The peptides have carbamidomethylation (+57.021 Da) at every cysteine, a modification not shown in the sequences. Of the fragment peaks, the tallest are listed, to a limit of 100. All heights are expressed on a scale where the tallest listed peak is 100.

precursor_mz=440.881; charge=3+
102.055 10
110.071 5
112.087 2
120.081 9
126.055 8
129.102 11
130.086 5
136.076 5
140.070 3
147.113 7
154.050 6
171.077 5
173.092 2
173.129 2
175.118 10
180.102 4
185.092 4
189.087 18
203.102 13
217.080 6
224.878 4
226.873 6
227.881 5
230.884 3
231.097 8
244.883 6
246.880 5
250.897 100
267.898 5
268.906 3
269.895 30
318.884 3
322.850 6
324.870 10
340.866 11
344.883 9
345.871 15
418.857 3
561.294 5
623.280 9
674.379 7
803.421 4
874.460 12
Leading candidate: SETEAELEREK (prob. 99%)
Modified residues: none | Molecular formula: C53H89N15O24 | Calculated mass: 1319.6205 Da | Backbone bonds with an ion: 6 of 10 | Precursor neutral mass: 1319.621 Da
Annotated peaks:
m/z 102.06: imm(E)
m/z 112.09: imm(R-NH3)
m/z 129.10: y1-H2O
m/z 130.09: y1-NH3
m/z 147.11: y1
m/z 189.09: a2
m/z 217.08: b2
m/z 561.29: y4
m/z 674.38: y5
m/z 803.42: y6
m/z 874.46: y7

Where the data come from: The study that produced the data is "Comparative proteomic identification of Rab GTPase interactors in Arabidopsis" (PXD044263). Taxon: Arabidopsis thaliana. Experimental condition: strain: Col-0; material: roots; treatment: naphthyl acetic acid; dose: 5 µM; time: 3 days after treatment (17 days growth); medium: 0.3x Murashige and Skoog, 1% sucrose, liquid; extract: anti-GFP co-immunoprecipitation of crosslinked microsomes. Proteins were subjected to digestion with trypsin. What were the spectra measured on? Q Exactive.